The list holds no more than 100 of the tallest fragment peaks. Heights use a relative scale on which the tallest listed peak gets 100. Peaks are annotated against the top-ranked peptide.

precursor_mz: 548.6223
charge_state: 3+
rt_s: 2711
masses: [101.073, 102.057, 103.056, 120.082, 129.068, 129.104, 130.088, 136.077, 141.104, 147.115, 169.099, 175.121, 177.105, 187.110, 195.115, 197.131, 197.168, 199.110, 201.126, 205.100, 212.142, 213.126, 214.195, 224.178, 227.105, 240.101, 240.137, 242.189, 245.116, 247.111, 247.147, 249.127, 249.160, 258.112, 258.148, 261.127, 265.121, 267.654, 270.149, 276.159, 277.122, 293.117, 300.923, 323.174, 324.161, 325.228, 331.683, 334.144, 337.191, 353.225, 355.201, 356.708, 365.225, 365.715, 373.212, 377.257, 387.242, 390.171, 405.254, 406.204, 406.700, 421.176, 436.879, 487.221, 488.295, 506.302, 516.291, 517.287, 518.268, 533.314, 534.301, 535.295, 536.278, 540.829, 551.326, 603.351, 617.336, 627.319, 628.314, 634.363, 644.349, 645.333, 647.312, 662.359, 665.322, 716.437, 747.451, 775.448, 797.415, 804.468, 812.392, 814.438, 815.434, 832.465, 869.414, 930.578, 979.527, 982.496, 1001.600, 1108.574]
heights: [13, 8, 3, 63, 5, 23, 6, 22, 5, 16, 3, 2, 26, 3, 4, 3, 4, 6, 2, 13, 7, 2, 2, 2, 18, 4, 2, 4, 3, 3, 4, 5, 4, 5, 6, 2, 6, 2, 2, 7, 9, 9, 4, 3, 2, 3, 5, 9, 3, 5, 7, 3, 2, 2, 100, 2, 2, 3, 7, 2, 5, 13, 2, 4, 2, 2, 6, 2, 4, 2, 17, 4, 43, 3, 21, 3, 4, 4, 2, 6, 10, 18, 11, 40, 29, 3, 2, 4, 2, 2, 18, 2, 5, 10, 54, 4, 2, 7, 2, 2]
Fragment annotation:
147.115,y1 +K
276.159,y2 +E
373.212,y3 +P
187.110,y3(2+)
536.278,y4 +Y
665.322,y5 +E
812.392,y6 +F
406.700,y6(2+)
869.414,y7 +G
982.496,y8 +L
242.189,b2 +KI
405.254,b3 +Y
534.301,b4 +E
267.654,b4(2+)
662.359,b5 +Q
331.683,b5(2+)
775.448,b6 +L
832.465,b7 +G
979.527,b8 +F
1108.574,b9 +E
129.104,y1-18
130.088,y1-17
258.148,y2-18
355.201,y3-18
518.268,y4-18
647.312,y5-18
324.161,y5-18(2+)
224.178,b2-18
387.242,b3-18
516.291,b4-18
644.349,b5-18
645.333,b5-17
815.434,b7-17
627.319,b10-18(2+)
214.195,a2
377.257,a3
506.302,a4
634.363,a5
747.451,a6
804.468,a7
177.105,internal GF-28
199.110,internal PE-28
205.100,internal GF
227.105,internal PE
240.101,internal EQ-18
249.127,internal FE-28
258.112,internal EQ
261.127,internal YP
265.121,internal YE-28
277.122,internal FE
293.117,internal YE
334.144,internal GFE
390.171,internal EYP
406.204,internal IYE
421.176,internal YEQ
101.073,Q immonium
102.057,E immonium
120.082,F immonium
136.077,Y immonium
Assignment: KIYEQLGFEYPEK
Conf.: firm
Mods: none
Chemical formula: C78H114N16O23
Theoretical neutral mass: 1642.8243 Da
Matched intensity: 84%
Cleavages seen: 11 of 12
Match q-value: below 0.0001
From protein: Methionine--tRNA ligase (metG, A0AB35FXN5)
Protein positions: 514-526

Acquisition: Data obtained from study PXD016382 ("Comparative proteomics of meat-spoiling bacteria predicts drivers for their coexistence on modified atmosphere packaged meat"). Cells lysed in 8 M urea by bead beating, reduced (DTT), alkylated (chloroacetamide), trypsin digested, desalted; nanoLC C18 50 min gradient on Q Exactive HF-X, DDA, HCD, positive mode, label-free quantification. Protein cleavage by trypsin. Fragmentation by HCD; spectra measured on Q Exactive HF-X.